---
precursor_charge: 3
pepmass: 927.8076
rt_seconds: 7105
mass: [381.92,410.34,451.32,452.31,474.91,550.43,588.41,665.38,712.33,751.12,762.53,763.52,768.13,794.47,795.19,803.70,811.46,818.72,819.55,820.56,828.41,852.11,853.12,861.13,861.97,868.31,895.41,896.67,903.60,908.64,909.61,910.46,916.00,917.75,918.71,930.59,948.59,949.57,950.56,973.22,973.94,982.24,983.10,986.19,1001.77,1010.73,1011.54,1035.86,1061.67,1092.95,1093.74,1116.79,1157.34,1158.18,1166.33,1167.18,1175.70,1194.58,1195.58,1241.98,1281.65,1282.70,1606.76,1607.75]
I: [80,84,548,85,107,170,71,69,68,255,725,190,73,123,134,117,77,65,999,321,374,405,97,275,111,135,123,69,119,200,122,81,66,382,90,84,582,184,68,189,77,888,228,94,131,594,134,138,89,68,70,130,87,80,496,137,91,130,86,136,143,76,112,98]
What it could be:
1) VEAPSLDVHMDSPDINIEGPDVK(tmtpro) (prob. 99%)
Modifications: a TMTpro tag on K23 | Elemental formula: C114[13C]7H194N28[15N]2O42S | Calculated mass: 2780.3863 Da | Intensity explained: 78% | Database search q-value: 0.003 | Source protein: Neuroblast differentiation-associated protein AHNAK (AHNAK, Q09666) | Location: 4949-4971 | Species: Homo sapiens | Precursor neutral mass: 2780.401 Da | Order taken from the database: V1-A3, P4-L6, H9-D11, P13-I15
Annotated peaks: 451.32 is y1; 550.43 is y2; 665.38 is y3; 762.53 is y4; 381.92 is y4(2+); 819.55 is y5; 410.34 is y5(2+); 948.59 is y6; 1061.67 is y7; 1175.70 is y8; 588.41 is y8(2+); 751.12 is y11(2+); 794.47 is y12(2+); 986.19 is y15(2+); 1035.86 is y16(2+); 1092.95 is y17(2+); 1241.98 is y20(2+); 828.41 is y20(3+); 712.33 is b7; 811.46 is b8; 1194.58 is b11; 1281.65 is b12; 1606.76 is b15; 861.13 is b16(2+); 982.24 is b18(2+); 1010.73 is b19(2+); 1116.79 is b21(2+); 1166.33 is b22(2+); 973.22 is b18-H2O(2+); 1157.34 is b22-H2O(2+); 474.91 is b9(2+) or y6(2+); 908.64 is b17-H2O(2+) or y14-H2O(2+); 917.75 is y14(2+) or b17(2+); 930.59 is y6-H2O or b9-H2O; 452.31 is y1 isotope; 763.52 is y4 isotope; 820.56 is y5 isotope; 949.57 is y6 isotope; 1195.58 is b11 isotope; 1282.70 is b12 isotope; 1607.75 is b15 isotope

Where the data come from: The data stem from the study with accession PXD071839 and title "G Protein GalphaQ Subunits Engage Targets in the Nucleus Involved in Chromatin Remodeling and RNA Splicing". Sample: Homo sapiens. Sample conditions: strain: HEK293A; material: cells; extract: streptavidin pulldown of biotinylated proteins; multiplexed conditions: Galphaq(Q209L)-TurboID, Galphaq(wild type)-TurboID, TurboID-CaaX control. Digestion was done with trypsin. Instrument and fragmentation method: Orbitrap Fusion, CID. Fragments were measured at unit resolution, so match them within 0.5 m/z.